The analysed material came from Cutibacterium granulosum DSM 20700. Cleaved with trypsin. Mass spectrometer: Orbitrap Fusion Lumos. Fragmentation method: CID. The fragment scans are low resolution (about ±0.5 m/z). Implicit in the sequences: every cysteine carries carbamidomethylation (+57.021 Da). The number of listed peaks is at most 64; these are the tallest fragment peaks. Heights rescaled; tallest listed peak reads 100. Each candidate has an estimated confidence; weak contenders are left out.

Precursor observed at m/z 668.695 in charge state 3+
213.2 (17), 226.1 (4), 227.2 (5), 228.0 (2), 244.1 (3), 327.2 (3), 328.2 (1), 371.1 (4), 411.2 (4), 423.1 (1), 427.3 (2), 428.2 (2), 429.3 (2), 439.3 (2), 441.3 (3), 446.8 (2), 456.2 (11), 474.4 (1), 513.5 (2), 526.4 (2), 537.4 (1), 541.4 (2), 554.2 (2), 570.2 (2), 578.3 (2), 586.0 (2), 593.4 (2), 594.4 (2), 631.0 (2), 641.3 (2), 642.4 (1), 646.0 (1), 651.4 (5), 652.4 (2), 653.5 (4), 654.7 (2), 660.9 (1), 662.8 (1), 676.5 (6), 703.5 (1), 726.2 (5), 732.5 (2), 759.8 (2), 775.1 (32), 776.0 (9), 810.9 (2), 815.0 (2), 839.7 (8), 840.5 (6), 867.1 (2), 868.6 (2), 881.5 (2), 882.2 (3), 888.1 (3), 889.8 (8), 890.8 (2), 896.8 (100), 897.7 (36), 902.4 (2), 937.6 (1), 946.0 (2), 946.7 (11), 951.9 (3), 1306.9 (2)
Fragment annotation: 775.1 -> y15²⁺ | 839.7 -> y16²⁺ +E | 896.8 -> y17²⁺ +N | 213.2 -> b2 +IV | 327.2 -> b3 +N | 456.2 -> b4 +E | 439.3 -> b4-NH3 | 428.2 -> a4
Best candidate: IVNEPTAAALAYGLDKTEK
Chance of being right: 90%
Mods: none
Theoretical neutral mass: 2003.0575 Da
Backbone bonds with an ion: 3 of 18
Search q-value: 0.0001
Precursor neutral mass: 2003.063 Da